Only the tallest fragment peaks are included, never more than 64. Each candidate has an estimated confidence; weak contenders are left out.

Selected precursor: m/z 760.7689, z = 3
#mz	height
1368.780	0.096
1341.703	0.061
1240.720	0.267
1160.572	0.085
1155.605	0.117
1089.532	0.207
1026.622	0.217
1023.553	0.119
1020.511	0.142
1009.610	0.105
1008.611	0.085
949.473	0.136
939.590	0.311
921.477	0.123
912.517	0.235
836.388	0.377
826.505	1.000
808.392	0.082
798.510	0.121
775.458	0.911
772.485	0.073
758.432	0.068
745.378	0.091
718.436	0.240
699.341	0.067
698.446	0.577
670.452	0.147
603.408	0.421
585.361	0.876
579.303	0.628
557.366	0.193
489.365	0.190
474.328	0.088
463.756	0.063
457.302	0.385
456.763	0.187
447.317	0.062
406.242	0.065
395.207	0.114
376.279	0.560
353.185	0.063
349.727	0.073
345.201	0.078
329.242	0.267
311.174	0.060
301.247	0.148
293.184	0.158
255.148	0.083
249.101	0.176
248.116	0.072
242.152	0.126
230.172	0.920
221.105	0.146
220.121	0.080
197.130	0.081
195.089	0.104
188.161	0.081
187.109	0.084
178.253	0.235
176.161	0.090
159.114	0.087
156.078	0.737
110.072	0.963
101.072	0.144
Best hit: [TMT6plex]-VQQLQISVDQHGDNLK[TMT6plex], 99%
Molecular formula: C93[13C]8H168N26[15N]2O31
Theoretical neutral mass: 2279.2639 Da
Precursor error: +9.2 ppm
Explained intensity: 69%
Cleavages seen: 15 of 15
Neutral mass: 2279.285 Da
Ions assigned:
| m/z | ion |
|---|---|
| 376.279 | y1+ |
| 489.365 | y2+ |
| 603.408 | y3+ |
| 718.436 | y4+ |
| 775.458 | y5+ |
| 912.517 | y6+ |
| 456.763 | y6++ |
| 1155.605 | y8+ |
| 1341.703 | y10+ |
| 329.242 | b1+ |
| 457.302 | b2+ |
| 585.361 | b3+ |
| 698.446 | b4+ |
| 826.505 | b5+ |
| 939.590 | b6+ |
| 1026.622 | b7+ |
| 1240.720 | b9+ |
| 1368.780 | b10+ |
| 758.432 | y5-NH3+ |
| 1023.553 | y7-NH3+ |
| 1008.611 | b7-H2O+ |
| 301.247 | a1+ |
| 557.366 | a3+ |
| 670.452 | a4+ |
| 798.510 | a5+ |
| 159.114 | SV-CO internal |
| 187.109 | SV internal |
| 195.089 | HG internal |
| 242.152 | QL internal |
| 101.072 | imm. Q |
| 110.072 | imm. H |
| 230.172 | intact tag |
| 1009.610 | b7-H2O+ iso1 |

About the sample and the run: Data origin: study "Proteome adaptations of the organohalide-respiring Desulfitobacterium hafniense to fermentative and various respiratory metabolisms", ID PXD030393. The sample was sourced from Desulfitobacterium hafniense DCB-2. Recorded for this sample: strain: DCB-2; material: cells; extract: OFF-Gel peptide fraction; fraction: 05. Cleavage enzyme: trypsin. Instrument: Orbitrap Fusion Lumos (fragmentation by HCD).